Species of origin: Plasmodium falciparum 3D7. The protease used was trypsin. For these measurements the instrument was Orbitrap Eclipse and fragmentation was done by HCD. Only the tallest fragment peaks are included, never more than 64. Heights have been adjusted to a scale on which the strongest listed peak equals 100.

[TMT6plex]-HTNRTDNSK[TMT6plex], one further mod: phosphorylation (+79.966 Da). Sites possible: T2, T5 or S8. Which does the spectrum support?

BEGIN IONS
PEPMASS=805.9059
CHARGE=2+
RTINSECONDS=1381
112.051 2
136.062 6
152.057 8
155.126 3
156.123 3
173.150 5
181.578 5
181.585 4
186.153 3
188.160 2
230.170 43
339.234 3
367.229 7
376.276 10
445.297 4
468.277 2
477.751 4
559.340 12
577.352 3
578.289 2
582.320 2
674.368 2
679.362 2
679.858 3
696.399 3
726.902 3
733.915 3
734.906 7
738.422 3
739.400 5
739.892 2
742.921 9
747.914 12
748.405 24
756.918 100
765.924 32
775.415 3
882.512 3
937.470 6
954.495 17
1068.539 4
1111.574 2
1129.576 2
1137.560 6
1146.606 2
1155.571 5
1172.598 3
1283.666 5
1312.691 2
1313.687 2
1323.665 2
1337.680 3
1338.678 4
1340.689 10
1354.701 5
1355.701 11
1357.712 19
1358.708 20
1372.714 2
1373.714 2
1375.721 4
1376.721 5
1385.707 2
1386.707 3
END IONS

Modification site S8, peptide [TMT6plex]-HTNRTDNS[Phospho]K[TMT6plex]. Placement on S8 fits b6 2+ at 477.751, b6 at 954.495 and b7 at 1068.539; placement on T5 does not. A modification at S8 accounts for b6 2+ at 477.751, b6 at 954.495 and b7 at 1068.539, whereas one at T2 does not.

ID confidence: 99%
Labelled peaks:
230.170	whole tag
339.234	a1
367.229	b1
376.276	y1
445.297	y2-H3PO4
468.277	b2
477.751	b6 2+
559.340	y3-H3PO4
582.320	b3
674.368	y4-H3PO4
738.422	b4
756.918	precursor-H3PO4 2+
775.415	y5-H3PO4
937.470	b6-NH3
954.495	b6
1068.539	b7
1137.560	b8-H3PO4
1146.606	y8-H3PO4